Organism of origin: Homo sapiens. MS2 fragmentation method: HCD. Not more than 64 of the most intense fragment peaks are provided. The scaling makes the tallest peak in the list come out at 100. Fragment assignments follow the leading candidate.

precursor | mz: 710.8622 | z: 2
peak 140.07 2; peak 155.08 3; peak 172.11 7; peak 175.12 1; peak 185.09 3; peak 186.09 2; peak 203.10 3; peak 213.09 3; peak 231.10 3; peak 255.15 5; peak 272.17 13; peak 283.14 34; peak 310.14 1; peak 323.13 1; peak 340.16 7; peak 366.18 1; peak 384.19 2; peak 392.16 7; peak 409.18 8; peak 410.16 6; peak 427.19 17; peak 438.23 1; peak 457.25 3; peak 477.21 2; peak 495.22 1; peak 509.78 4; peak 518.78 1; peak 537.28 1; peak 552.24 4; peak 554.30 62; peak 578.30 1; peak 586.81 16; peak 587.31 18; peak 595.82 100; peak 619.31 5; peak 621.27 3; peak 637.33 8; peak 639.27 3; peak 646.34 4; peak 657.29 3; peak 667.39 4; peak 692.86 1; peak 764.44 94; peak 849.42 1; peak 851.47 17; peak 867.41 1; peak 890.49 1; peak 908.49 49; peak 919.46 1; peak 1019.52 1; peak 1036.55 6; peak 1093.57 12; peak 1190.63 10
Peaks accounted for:
155.08 → int. PG
175.12 → y1
185.09 → int. SP
186.09 → int. GQ
203.10 → a2
213.09 → b2-H2O
231.10 → b2
255.15 → y2-NH3
272.17 → y2
283.14 → int. PGQ
310.14 → b3-H2O
340.16 → int. PGQG
384.19 → int. TPGQ
427.19 → int. PGQGS
457.25 → y4
495.22 → b5-H2O
509.78 → y10-H2O++
518.78 → y10++
537.28 → y5-NH3
552.24 → b6-H2O
554.30 → y5
586.81 → y12-H2O++
587.31 → y12-NH3++
595.82 → y12++
637.33 → y13-H2O++
639.27 → b7-H2O
646.34 → y13++
657.29 → b7
667.39 → y6
764.44 → y7
849.42 → b9-H2O
851.47 → y8
890.49 → y9-H2O
908.49 → y9
1019.52 → y10-NH3
1036.55 → y10
1093.57 → y11
1190.63 → y12
Match: Q(+0.98)TPGQGSPLPGQPR
Posterior probability: 0.99
Modifications: deamidation on Q1
Formula: C60H97N19O21
Cleavages seen: 12 of 13
Taxon: Homo sapiens